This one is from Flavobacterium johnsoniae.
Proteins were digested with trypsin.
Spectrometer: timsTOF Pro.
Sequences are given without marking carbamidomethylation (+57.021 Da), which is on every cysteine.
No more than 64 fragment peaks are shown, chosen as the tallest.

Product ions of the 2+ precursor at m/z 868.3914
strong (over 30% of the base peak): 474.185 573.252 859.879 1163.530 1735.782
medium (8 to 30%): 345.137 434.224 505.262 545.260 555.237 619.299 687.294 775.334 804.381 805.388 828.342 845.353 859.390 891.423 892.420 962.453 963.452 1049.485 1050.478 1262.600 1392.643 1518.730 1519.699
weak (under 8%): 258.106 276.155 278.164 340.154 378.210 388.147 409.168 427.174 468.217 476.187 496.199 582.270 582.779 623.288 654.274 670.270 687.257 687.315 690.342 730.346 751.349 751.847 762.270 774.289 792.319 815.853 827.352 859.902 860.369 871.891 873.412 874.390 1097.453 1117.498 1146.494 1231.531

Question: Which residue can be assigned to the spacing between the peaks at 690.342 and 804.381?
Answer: With a residue mass of 114.043, asparagine (N) matches the gap of 114.039.

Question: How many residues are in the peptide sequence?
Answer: Peptide length = 17 residues.

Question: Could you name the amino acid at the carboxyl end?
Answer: Lysine, i.e. K.

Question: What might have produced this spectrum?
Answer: SEQEVNSASNANAGTEK
Confidence in the match: 99%

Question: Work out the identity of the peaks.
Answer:
| m/z | ion |
|---|---|
| 276.155 | y2 |
| 345.137 | b3 |
| 434.224 | y4 |
| 474.185 | b4 |
| 505.262 | y5 |
| 545.260 | a5 |
| 555.237 | b5-H2O |
| 573.252 | b5 |
| 582.270 | y12++ |
| 619.299 | y6 |
| 623.288 | y13-NH3++ |
| 670.270 | b6-NH3 |
| 687.294 | b6 |
| 687.315 | y14-H2O++ |
| 690.342 | y7 |
| 751.349 | y15-H2O++ |
| 751.847 | y15-NH3++ |
| 804.381 | y8 |
| 827.352 | b8-H2O |
| 828.342 | b8-NH3 |
| 859.390 | precursor-H2O++ |
| 859.879 | precursor-NH3++ |
| 873.412 | y9-H2O |
| 874.390 | y9-NH3 |
| 891.423 | y9 |
| 962.453 | y10 |
| 1049.485 | y11 |
| 1146.494 | y12-NH3 |
| 1163.530 | y12 |
| 1231.531 | b12 |
| 1262.600 | y13 |
| 1519.699 | y15 |
| 1735.782 | precursor |

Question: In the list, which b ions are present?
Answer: b3, b4, b5, b6 and b12.

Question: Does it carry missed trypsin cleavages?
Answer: No, none.

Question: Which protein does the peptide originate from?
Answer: Peptidase M1 membrane alanine aminopeptidase domain-containing protein (SAMN05444388_104142, A0A1M5MDU4), residues 298 to 314.

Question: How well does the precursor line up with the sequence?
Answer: The calculated m/z is 868.3901, so the error is +1.5 ppm.